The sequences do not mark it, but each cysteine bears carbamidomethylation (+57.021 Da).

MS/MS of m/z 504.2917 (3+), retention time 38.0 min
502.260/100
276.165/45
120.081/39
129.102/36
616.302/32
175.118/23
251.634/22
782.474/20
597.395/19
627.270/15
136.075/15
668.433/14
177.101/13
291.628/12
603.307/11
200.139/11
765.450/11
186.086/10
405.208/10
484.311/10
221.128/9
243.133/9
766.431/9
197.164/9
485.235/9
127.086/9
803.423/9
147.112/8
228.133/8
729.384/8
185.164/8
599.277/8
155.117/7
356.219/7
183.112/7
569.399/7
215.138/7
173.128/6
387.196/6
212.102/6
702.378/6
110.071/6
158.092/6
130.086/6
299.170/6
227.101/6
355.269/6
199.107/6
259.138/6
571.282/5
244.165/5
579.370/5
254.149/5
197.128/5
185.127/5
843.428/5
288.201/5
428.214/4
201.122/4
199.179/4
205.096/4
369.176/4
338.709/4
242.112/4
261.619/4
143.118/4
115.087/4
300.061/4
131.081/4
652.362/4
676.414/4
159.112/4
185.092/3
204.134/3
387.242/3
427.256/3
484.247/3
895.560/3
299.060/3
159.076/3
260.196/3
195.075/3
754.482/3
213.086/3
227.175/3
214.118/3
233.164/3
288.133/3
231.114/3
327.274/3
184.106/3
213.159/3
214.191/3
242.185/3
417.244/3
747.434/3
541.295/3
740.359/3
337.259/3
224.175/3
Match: KIIEIANINPETR
How sure: 0.99
Precursor error: +1.2 ppm
Bond coverage: 11 of 12
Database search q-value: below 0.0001
From protein: Small ribosomal subunit protein uS13c (rps13, A0T0J8)
Taxon: Phaeodactylum tricornutum
Measured neutral mass: 1509.853 Da
Interpreted peaks:
y1+	175.118
y2+	276.165
y3+	405.208
y4+	502.260
y4++	251.634
y5+	616.302
y6+	729.384
y7+	843.428
b2+	242.185
b3+	355.269
b4+	484.311
b5+	597.395
b6+	668.433
b7+	782.474
b8+	895.560
y1-NH3+	158.092
y2-NH3+	259.138
y3-H2O+	387.196
y4-H2O+	484.247
y4-NH3+	485.235
y5-NH3+	599.277
b2-H2O+	224.175
b3-H2O+	337.259
b7-NH3+	765.450
a2+	214.191
a3+	327.274
a5+	569.399
a7+	754.482
internal NP-CO	184.106
internal IA	185.127
internal AN	186.086
internal PE-CO	199.107
internal II-CO	199.179
internal NI-CO	200.139
internal NP	212.102
internal IE-CO	215.138
internal PE	227.101
internal II	227.175
internal NI	228.133
internal IE	243.133
internal IAN	299.170
internal IIE	356.219
internal IEIA	427.256
internal EIAN	428.214

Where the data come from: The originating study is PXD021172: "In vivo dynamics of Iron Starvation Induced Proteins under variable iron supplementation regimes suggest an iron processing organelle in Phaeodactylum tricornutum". Taxon: Phaeodactylum tricornutum. The sample: material: cells. Digestion enzyme: trypsin. MS instrument: Q Exactive Plus.